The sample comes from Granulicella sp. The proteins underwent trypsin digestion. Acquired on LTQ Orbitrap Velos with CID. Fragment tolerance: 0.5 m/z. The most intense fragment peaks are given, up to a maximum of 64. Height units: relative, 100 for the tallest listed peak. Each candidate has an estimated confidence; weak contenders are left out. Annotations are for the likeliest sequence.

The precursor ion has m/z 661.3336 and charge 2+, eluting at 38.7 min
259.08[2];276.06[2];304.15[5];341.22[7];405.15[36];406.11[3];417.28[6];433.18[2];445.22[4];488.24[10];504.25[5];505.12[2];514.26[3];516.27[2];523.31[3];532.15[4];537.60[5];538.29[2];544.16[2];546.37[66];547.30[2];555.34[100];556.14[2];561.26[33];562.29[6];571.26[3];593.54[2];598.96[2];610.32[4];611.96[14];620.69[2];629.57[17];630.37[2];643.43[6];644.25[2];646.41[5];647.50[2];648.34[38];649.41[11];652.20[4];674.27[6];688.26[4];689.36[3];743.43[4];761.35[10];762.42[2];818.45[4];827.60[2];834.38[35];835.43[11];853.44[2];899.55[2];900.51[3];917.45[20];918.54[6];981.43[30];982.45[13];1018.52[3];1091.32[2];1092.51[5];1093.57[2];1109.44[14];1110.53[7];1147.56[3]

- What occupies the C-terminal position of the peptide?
  R (arginine).

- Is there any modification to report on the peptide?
  Yes. Modification list: oxidation on M4.

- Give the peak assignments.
  304.15	y2
405.15	y3
504.25	y4
561.26	y5
648.34	y6
834.38	y7
981.43	y8
1109.44	y9
555.34	y9 2+
611.96	y10 2+
341.22	b3
488.24	b4
674.27	b5
761.35	b6
818.45	b7
917.45	b8
1018.52	b9
1147.56	b10
1092.51	y9-NH3
546.37	y9-H2O 2+
743.43	b6-H2O
899.55	b8-H2O
900.51	b8-NH3
646.41	a5
406.11	y3 iso1
505.12	y4 iso1
562.29	y5 iso1
649.41	y6 iso1
762.42	b6 iso1
835.43	y7 iso1
918.54	b8 iso1
982.45	y8 iso1
1093.57	y9-NH3 iso1
1110.53	y9 iso1

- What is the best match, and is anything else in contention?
  VIQM(+15.99)WSGVTER (almost certain)